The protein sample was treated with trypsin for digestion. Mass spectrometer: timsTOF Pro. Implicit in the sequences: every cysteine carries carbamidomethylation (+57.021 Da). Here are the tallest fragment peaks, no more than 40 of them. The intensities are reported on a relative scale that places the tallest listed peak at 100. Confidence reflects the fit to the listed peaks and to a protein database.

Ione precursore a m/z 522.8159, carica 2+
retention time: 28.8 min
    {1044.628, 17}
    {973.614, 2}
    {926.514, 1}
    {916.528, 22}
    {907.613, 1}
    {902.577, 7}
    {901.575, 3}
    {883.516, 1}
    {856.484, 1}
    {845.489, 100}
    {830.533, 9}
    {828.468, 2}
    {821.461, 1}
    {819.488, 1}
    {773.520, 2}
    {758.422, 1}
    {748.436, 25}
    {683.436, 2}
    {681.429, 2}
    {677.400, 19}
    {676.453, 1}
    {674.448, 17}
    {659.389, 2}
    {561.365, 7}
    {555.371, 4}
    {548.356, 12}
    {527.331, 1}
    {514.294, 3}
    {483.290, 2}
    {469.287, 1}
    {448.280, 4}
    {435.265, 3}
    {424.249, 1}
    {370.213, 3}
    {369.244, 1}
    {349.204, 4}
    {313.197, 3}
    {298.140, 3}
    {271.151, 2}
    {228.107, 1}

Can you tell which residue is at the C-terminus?
Residue: arginine (R).

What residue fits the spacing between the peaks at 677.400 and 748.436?
gap=71.036; residue=alanine (A); residue mass=71.037

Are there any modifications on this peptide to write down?
Nope.

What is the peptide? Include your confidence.
KAPAELFIR
Estimated confidence: high

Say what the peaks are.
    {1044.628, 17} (prec)
    {973.614, 2} (n/a)
    {926.514, 1} (n/a)
    {916.528, 22} (y(8))
    {907.613, 1} (n/a)
    {902.577, 7} (n/a)
    {901.575, 3} (n/a)
    {883.516, 1} (n/a)
    {856.484, 1} (n/a)
    {845.489, 100} (y(7))
    {830.533, 9} (n/a)
    {828.468, 2} (y(7)-NH3)
    {821.461, 1} (n/a)
    {819.488, 1} (n/a)
    {773.520, 2} (n/a)
    {758.422, 1} (n/a)
    {748.436, 25} (y(6))
    {683.436, 2} (n/a)
    {681.429, 2} (n/a)
    {677.400, 19} (y(5))
    {676.453, 1} (n/a)
    {674.448, 17} (n/a)
    {659.389, 2} (y(5)-H2O)
    {561.365, 7} (n/a)
    {555.371, 4} (n/a)
    {548.356, 12} (y(4))
    {527.331, 1} (n/a)
    {514.294, 3} (n/a)
    {483.290, 2} (n/a)
    {469.287, 1} (n/a)
    {448.280, 4} (n/a)
    {435.265, 3} (n/a)
    {424.249, 1} (n/a)
    {370.213, 3} (b(7)-H2O++)
    {369.244, 1} (n/a)
    {349.204, 4} (n/a)
    {313.197, 3} (n/a)
    {298.140, 3} (PAE internal)
    {271.151, 2} (n/a)
    {228.107, 1} (n/a)
Apparently also in the isolation window: AAAGVIIVTTK (2+, m/z 522.33): y(4) 448.280, b(6) 483.290, y(5) 561.365, y(6) 674.448, y(8) 830.533, y(9) 901.575